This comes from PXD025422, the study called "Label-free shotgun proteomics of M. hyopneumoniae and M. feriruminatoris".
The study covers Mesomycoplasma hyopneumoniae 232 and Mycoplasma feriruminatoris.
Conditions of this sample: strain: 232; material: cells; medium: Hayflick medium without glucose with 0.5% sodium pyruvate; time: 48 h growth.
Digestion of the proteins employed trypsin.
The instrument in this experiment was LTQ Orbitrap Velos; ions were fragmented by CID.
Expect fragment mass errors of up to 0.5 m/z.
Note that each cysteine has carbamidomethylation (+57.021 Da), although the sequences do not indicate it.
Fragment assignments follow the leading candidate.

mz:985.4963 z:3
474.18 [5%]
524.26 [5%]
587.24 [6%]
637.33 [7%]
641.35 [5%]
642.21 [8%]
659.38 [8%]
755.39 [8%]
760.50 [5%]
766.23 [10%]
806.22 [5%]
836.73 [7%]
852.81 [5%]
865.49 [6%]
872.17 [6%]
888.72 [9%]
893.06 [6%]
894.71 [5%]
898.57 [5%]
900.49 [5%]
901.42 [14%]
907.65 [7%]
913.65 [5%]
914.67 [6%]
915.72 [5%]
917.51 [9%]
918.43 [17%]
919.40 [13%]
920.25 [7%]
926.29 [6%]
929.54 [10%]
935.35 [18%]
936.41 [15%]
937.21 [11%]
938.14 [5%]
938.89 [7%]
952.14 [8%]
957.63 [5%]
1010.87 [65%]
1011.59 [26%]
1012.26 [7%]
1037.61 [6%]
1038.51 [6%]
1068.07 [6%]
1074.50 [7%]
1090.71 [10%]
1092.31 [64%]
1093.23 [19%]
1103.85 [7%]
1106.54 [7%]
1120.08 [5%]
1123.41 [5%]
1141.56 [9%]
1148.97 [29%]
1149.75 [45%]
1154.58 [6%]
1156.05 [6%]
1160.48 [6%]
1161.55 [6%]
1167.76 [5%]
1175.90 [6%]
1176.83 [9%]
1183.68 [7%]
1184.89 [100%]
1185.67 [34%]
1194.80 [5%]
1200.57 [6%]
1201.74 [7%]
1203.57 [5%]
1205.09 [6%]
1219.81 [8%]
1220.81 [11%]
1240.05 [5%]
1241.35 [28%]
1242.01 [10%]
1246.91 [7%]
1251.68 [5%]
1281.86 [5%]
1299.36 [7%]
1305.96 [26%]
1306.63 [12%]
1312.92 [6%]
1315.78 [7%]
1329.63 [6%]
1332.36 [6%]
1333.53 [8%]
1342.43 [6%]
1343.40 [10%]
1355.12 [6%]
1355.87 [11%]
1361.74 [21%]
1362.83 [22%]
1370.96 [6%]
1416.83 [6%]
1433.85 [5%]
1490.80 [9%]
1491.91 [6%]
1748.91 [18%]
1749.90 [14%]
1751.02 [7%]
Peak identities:
474.18	b4
524.26	y4
587.24	b5
637.33	y5
755.39	b7-NH3
766.23	y6
865.49	y7
888.72	y16^2
917.51	b8-H2O
918.43	b8-NH3
935.35	b8
1010.87	y18^2
1037.61	y9
1092.31	y19^2
1148.97	y20^2
1184.89	y21^2
1241.35	y22^2
1305.96	y23^2
1361.74	y12
1362.83	y12+i
1490.80	y13
1491.91	y13+i
Sequence: MNVEIANYPFATIEPNIATVEIHDPR (99%)
PTMs: none; Chemical formula: C132H204N34O41S; Precursor mass error: +0.9 ppm; Matched intensity: 42%; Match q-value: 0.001; Protein match: Ribosome-binding ATPase YchF (gtp1, Q600Z9); Residues: 25-50; Stretches of unproven order: M1-V3, P9-F10, A11-I13, P15-I17, A18-T19, H23-R26